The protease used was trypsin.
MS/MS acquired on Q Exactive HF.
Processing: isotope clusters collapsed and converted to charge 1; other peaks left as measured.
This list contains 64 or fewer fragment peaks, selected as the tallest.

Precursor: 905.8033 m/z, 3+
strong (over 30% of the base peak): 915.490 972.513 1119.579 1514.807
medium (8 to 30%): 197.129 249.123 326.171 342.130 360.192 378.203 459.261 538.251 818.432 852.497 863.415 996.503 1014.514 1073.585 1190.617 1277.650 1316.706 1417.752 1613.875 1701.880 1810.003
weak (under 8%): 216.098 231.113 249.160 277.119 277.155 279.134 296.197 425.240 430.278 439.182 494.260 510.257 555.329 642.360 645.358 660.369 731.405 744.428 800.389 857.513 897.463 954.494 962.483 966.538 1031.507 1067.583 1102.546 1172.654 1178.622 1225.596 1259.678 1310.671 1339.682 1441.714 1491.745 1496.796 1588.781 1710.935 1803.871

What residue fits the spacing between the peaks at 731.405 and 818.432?
Subtraction gives 87.027, which matches the residue mass of serine (S) (87.032).

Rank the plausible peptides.
LYTVPDEPVPIDVSAFGPSATELAAR (prob. 99%)

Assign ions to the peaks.
VP internal (197.129) | a(2) (249.160) | b(2) (277.155) | EPV internal (326.171) | PDE internal (342.130) | b(3)-H2O (360.192) | b(3) (378.203) | VPID internal (425.240) | y(4) (430.278) | PDEP internal (439.182) | b(4)-H2O (459.261) | PDEPV internal (538.251) | y(6)-H2O (642.360) | y(6) (660.369) | y(7) (731.405) | b(7)-H2O (800.389) | y(8) (818.432) | y(9) (915.490) | y(10)-H2O (954.494) | y(10) (972.513) | b(9)-H2O (996.503) | b(9) (1014.514) | y(11)-NH3 (1102.546) | y(11) (1119.579) | y(12) (1190.617) | y(13) (1277.650) | b(12) (1339.682) | y(15) (1491.745) | y(17) (1701.880)

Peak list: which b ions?
b2, b3, b9 and b12.

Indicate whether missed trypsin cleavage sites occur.
No.

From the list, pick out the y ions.
y4, y6, y7, y8, y9, y10, y11, y12, y13, y15 and y17.